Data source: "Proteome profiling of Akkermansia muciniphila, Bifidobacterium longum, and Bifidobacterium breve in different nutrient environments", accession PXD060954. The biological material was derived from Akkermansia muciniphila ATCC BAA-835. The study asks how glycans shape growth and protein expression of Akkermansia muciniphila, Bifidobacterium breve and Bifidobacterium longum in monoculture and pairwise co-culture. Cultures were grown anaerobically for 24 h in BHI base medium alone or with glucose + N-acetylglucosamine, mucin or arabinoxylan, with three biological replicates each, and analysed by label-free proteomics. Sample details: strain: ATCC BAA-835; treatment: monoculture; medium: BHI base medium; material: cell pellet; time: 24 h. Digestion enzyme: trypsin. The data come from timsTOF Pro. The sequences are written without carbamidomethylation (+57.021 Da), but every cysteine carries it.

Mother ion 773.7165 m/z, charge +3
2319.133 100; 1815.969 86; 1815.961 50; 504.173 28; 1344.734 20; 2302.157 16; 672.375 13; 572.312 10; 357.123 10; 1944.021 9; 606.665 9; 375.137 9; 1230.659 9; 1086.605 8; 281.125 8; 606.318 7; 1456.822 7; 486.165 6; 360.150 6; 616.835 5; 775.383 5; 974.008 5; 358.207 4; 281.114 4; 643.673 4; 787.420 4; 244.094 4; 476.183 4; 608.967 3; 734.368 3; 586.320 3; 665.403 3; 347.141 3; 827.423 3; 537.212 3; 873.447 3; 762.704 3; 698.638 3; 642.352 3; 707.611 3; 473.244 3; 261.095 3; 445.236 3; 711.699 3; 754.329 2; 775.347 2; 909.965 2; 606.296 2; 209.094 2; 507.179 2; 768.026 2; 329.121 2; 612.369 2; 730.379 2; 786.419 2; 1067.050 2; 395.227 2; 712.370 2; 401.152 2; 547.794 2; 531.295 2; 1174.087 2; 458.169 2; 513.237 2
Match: EGGMEPFDIISGPPIHGNIPNK (0.99)
Calculated monoisotopic mass: 2318.1365 Da | Intensity explained: 57% | Protein: Uncharacterized protein (Amuc_1099, B2UR40) | Location: 92-113
Peak labels:
2319.133 100 "parent"; 1815.969 86 "y17"; 1815.961 50 "?"; 504.173 28 "b5"; 1344.734 20 "?"; 2302.157 16 "?"; 672.375 13 "y13++"; 572.312 10 "y11++"; 357.123 10 "b4-H2O"; 1944.021 9 "?"; 606.665 9 "?"; 375.137 9 "b4"; 1230.659 9 "y12"; 1086.605 8 "y10"; 281.125 8 "?"; 606.318 7 "?"; 1456.822 7 "y14"; 486.165 6 "b5-H2O"; 360.150 6 "?"; 616.835 5 "?"; 775.383 5 "?"; 974.008 5 "?"; 358.207 4 "y3"; 281.114 4 "?"; 643.673 4 "?"; 787.420 4 "?"; 244.094 4 "b3"; 476.183 4 "?"; 608.967 3 "?"; 734.368 3 "?"; 586.320 3 "internal PFDII"; 665.403 3 "?"; 347.141 3 "?"; 827.423 3 "?"; 537.212 3 "?"; 873.447 3 "?"; 762.704 3 "?"; 698.638 3 "?"; 642.352 3 "y6"; 707.611 3 "?"; 473.244 3 "?"; 261.095 3 "?"; 445.236 3 "?"; 711.699 3 "y20+++"; 754.329 2 "?"; 775.347 2 "?"; 909.965 2 "?"; 606.296 2 "?"; 209.094 2 "?"; 507.179 2 "?"; 768.026 2 "?"; 329.121 2 "?"; 612.369 2 "?"; 730.379 2 "?"; 786.419 2 "y15++"; 1067.050 2 "y20++"; 395.227 2 "?"; 712.370 2 "?"; 401.152 2 "?"; 547.794 2 "?"; 531.295 2 "?"; 1174.087 2 "?"; 458.169 2 "?"; 513.237 2 "?"